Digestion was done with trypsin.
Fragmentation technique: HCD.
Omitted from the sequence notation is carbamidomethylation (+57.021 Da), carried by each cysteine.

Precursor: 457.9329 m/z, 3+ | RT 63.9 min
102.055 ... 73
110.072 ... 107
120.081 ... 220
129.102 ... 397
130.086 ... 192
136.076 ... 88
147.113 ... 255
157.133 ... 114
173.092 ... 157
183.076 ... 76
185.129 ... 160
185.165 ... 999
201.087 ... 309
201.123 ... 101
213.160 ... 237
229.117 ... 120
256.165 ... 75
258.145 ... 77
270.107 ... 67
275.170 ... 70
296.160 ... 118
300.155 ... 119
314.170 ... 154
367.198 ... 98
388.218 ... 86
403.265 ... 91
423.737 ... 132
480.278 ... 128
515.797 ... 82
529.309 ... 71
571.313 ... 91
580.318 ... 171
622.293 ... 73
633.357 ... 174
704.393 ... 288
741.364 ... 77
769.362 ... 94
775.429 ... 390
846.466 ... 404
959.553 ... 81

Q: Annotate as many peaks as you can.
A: 102.06 -> immonium E, 129.10 -> y1-H2O, 130.09 -> y1-NH3, 147.11 -> y1, 157.13 -> internal AL-CO, 173.09 -> internal AT, 183.08 -> internal EA-H2O, 185.13 -> internal AL, 185.17 -> a2, 201.09 -> internal EA, 201.12 -> internal VE-CO, 213.16 -> b2, 229.12 -> internal VE, 256.17 -> internal ALA, 258.15 -> y2-NH3, 275.17 -> y2, 296.16 -> internal EAL-H2O, 300.16 -> internal VEA, 314.17 -> internal EAL, 388.22 -> y7 2+, 403.27 -> y3, 423.74 -> y8 2+, 480.28 -> y9 2+, 515.80 -> y10 2+, 571.31 -> y11-H2O 2+, 580.32 -> y11 2+, 633.36 -> y5, 704.39 -> y6, 775.43 -> y7, 846.47 -> y8, 959.55 -> y9

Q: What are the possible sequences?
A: LVEALAAATEKQK (confidence 99%)

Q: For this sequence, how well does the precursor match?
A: Calculation gives m/z 457.9329, hence an error of 0.0 ppm.

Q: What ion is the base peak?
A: m/z 185.165 is a2: the first 2 residues (LV), charge 1+, minus CO.

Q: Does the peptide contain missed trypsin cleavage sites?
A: Cleavage was missed after K11, for a total of 1.

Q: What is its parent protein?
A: Tudor-interacting repair regulator protein (NUDT16L1, Q9BRJ7), residues 188 to 200.